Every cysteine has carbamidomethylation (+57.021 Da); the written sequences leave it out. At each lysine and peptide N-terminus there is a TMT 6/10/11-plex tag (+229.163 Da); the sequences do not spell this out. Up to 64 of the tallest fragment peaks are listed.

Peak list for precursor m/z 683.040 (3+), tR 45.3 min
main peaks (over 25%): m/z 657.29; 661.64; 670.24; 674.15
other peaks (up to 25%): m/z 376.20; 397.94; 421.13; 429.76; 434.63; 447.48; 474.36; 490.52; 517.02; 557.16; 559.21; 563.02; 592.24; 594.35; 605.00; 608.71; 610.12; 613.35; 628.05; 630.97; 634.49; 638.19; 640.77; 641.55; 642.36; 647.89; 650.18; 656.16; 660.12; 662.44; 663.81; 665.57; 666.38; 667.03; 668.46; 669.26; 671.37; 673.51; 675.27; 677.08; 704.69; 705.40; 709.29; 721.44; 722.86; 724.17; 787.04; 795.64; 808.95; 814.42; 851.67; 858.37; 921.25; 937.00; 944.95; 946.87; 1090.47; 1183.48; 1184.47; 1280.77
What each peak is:
ion	m/z
y5	650.18
y6 +A	721.44
y7 +H	858.37
y10 +PEV	1183.48
y10^2	592.24
y11^2 +P	640.77
b2 +ML	474.36
b4 +PV	670.24
b8	1090.47
b10^2 +VH	663.81
b15^2	937.00
a4	642.36
b4 isotope	671.37
y10 isotope	1184.47
ID: MLPVPPPEVHASM(+15.99)QLR, confident, 99%
Molecular formula: C88[13C]4H152N23[15N]O24S2
Share of listed intensity explained: 35%
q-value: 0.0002
Organism: Mus musculus
Observed mass: 2046.098 Da
Order taken from the database: M1-L2, P3-V4, P7-E8, S12-L15

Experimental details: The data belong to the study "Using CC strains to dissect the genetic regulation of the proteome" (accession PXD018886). Species: Mus musculus. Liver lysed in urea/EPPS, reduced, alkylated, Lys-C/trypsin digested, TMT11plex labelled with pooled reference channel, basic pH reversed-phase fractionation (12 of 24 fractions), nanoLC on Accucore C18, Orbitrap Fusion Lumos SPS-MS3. The proteins had been digested by trypsin. Precursors were fragmented using CID; instrument: Orbitrap Fusion Lumos. Low-resolution MS/MS; allow 0.5 m/z on fragment masses.